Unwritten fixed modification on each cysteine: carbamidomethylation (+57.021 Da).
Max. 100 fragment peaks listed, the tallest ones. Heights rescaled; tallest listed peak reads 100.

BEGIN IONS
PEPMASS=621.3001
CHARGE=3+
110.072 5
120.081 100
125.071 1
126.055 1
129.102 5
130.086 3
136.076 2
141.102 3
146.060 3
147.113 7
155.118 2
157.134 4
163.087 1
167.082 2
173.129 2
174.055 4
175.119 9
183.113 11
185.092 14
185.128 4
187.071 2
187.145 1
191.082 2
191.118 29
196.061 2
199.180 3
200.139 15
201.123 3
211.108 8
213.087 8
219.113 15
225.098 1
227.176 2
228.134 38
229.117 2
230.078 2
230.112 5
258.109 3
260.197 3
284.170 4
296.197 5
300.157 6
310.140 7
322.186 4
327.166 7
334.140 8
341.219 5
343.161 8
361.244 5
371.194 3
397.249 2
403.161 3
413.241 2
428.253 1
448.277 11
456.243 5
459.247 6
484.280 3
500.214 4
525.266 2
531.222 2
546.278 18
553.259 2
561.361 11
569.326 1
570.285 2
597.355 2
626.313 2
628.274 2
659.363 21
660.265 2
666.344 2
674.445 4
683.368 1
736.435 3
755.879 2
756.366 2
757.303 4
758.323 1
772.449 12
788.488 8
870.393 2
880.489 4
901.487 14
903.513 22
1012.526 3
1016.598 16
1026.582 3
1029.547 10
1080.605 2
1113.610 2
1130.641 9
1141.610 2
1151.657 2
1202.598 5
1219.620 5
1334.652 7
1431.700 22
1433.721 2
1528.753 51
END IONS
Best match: FADPPDW[Trp->Kynurenin]QEILSHFR
Chance of being right: 0.90
Alternatives: none found
Mods: oxidation to kynurenine on W7
Calculated monoisotopic mass: 1860.8795 Da
Precursor mass error: -0.6 ppm
Bonds covered: 13 of 14
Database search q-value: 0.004
Measured neutral mass: 1860.878 Da
Order not shown by the fragments: F1-A2
Matched peaks: 120.081 imm. F | 1528.753 y12 | 191.118 a2 | 1431.700 y11 | 659.363 y5 | 546.278 y4 | 219.113 b2 | 901.487 y7 | 185.092 internal DP-CO | 772.449 y6 | 183.113 internal LS-H2O | 1029.547 y8 | 175.119 y1 | 213.087 internal DP | 334.140 b3 | 1334.652 y10 | 310.140 internal DPP | 459.247 y3 | 110.072 imm. H | 230.112 internal QE-CO | 1219.620 y9 | 1202.598 y9-NH3 | 322.186 y2 | 500.214 internal PPDW[Trp->Kynurenin] | 1012.526 y8-NH3 | 371.194 internal QEI | 201.123 internal LS | 403.161 internal PDW[Trp->Kynurenin] | 199.180 internal IL-CO | 484.280 internal QEIL | 258.109 internal QE | 756.366 y12-NH3++ | 227.176 internal IL | 187.071 internal AD | 628.274 internal PPDW[Trp->Kynurenin]Q | 531.222 internal PDW[Trp->Kynurenin]Q | 660.265 internal PDW[Trp->Kynurenin]QE | 173.129 internal LS-CO | 755.879 y12-H2O++ | 225.098 internal SH

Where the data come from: Organisms in this study: Spodoptera frugiperda and Trichoplusia ni. Enzymatic digestion was performed using trypsin. Charge deconvolution was applied to those fragments whose charge was readable.